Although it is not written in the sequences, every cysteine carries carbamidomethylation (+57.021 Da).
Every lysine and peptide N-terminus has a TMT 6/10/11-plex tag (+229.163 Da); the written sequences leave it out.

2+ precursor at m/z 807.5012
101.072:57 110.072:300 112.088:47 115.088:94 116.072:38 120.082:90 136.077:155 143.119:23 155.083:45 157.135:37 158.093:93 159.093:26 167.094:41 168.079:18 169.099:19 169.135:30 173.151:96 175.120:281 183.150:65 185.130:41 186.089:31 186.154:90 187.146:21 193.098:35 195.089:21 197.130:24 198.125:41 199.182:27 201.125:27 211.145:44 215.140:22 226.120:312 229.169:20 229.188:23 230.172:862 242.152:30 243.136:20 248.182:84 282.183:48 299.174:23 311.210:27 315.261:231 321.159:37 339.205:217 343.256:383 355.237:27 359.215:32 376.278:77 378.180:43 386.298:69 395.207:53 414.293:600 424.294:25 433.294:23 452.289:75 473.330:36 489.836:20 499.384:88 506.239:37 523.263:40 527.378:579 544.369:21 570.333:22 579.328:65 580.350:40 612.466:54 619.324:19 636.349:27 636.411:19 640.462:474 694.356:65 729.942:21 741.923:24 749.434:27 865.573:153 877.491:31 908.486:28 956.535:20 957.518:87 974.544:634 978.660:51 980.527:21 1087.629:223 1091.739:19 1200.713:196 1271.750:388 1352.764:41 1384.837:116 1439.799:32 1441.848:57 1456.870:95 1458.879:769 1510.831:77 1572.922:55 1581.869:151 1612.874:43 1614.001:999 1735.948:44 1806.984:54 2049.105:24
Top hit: LALLPQLLQGYR
Reliability: 0.99
PTMs: only the fixed ones
Chemical formula: C73[13C]4H129N18[15N]O18
Mass error: +0.7 ppm
Matched intensity: 70%
Bonds covered: 10 of 11
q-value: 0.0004
From protein: 5-methyltetrahydropteroyltriglutamate--homocysteine methyltransferase (metE, Q0K0V6)
Residues: 176-187
Taxon: Cupriavidus necator
Neutral mass: 1612.988 Da
Stretches of unproven order: G10-Y11
Peak identities:
Q immonium	101.072
R-NH3 immonium	112.088
Y immonium	136.077
AL-CO internal	157.135
y1-NH3	158.093
y1	175.120
LP-CO internal	183.150
AL internal	185.130
QG internal	186.089
PQ-CO internal	198.125
LP internal	211.145
PQ internal	226.120
tag ion	230.172
QL internal	242.152
LQG internal	299.174
a1	315.261
y2-NH3	321.159
LPQ internal	339.205
b1	343.256
QLL internal	355.237
y3-NH3	378.180
a2	386.298
y3	395.207
b2	414.293
LLPQ internal	452.289
a3	499.384
y4-NH3	506.239
y4	523.263
b3	527.378
PQLLQ internal	580.350
a4	612.466
y5-NH3	619.324
y5	636.349
b4	640.462
y6	749.434
b6	865.573
y7	877.491
y8-NH3	957.518
y8	974.544
b7	978.660
y9	1087.629
b8	1091.739
y10	1200.713
y11	1271.750
prec	1614.001

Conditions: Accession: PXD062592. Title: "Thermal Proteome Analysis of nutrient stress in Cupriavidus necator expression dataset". Sample species: Cupriavidus necator H16. Sample details: strain: H16; material: cells. The protein sample was treated with trypsin for digestion. Mass spectrometer used: Q Exactive. Multiply charged fragments may be listed at their singly charged m/z, since the data were charge-deconvoluted.